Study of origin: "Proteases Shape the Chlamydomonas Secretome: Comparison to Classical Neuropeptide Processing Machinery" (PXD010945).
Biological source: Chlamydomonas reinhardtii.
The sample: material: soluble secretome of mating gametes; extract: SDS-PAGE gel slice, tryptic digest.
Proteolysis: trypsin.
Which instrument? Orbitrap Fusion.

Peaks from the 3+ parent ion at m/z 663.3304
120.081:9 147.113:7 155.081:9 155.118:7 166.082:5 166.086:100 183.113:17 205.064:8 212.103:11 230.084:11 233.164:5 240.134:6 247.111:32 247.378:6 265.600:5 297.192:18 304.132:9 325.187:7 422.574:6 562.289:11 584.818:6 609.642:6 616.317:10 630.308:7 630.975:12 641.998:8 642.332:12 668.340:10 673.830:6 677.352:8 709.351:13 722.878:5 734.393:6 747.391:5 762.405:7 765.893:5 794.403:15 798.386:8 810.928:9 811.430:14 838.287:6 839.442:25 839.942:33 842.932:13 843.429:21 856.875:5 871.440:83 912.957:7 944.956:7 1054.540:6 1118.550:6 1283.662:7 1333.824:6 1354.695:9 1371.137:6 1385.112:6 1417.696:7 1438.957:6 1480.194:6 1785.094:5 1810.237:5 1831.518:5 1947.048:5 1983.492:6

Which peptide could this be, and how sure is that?
VM[Oxidation]GPGIADLFM[Oxidation]RPYNFK, very high

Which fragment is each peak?
y15++ = 871.440, y15-CH4SO++ 13C = 839.942, b2 = 247.111, y15-CH4SO++ = 839.442, y14++ 13C = 843.429, b2-CH4SO = 183.113, y13++ = 794.403, y14-CH4SO++ 13C = 811.430, b13++ = 709.351, y14++ = 842.932, b7 = 642.332, GPG internal = 212.103, y14+++ = 562.289, y5 = 668.340, y9++ = 616.317, b3 = 304.132, imm(F) = 120.081, y14-CH4SO++ = 810.928, parent-CH4SO+++ = 641.998, y13-CH4SO++ = 762.405, y16+++ = 630.308, b13 = 1417.696, y1 = 147.113, y16++ = 944.956, GPGI internal = 325.187, y16-CH4SO++ = 912.957, y8-CH4SO = 1054.540, y8 = 1118.550, y10++ = 673.830, b3-CH4SO = 240.134, y12++ = 765.893